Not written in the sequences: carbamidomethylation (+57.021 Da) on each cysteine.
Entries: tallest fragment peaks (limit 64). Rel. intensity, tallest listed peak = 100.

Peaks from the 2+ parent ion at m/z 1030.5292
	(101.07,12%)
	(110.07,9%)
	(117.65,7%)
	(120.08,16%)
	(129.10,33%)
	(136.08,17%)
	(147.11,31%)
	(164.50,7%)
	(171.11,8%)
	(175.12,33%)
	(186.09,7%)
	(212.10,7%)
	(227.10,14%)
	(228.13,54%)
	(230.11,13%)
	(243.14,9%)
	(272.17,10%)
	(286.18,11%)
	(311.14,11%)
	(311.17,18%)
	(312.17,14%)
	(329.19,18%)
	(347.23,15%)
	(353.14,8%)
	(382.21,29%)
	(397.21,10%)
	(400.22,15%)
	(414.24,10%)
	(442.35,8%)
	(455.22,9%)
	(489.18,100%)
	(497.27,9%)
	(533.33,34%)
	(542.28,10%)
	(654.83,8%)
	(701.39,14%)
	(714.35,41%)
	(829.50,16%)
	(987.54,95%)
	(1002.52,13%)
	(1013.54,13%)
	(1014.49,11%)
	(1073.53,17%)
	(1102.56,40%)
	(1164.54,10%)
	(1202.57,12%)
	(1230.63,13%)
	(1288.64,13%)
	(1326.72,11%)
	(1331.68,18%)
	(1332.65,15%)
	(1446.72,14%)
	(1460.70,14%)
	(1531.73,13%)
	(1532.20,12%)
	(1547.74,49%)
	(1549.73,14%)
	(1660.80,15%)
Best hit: VQTALSETQDPEEVSVTVK [99%]
PTMs: none
Calculated monoisotopic mass: 2059.0321 Da
Explained intensity: 51%
Bond coverage: 12 of 18
Organism: Homo sapiens
Precursor neutral mass: 2059.044 Da
Annotated peaks:
  101.07 Q immonium
  129.10 y1-H2O
  147.11 y1
  212.10 QT-H2O internal
  227.10 PE internal
  228.13 b2
  230.11 QT internal
  286.18 TAL internal
  311.17 b3-H2O
  329.19 b3
  347.23 y3
  382.21 b4-H2O
  400.22 b4
  414.24 QTAL internal
  455.22 PEEV internal
  533.33 y5
  987.54 y9
  1102.56 y10
  1230.63 y11
  1331.68 y12
  1460.70 y13
  1547.74 y14
  1660.80 y15

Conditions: Derived from Homo sapiens. Experimental condition: material: cell line; strain: SKOV3IP1. Peptide fragmentation: HCD.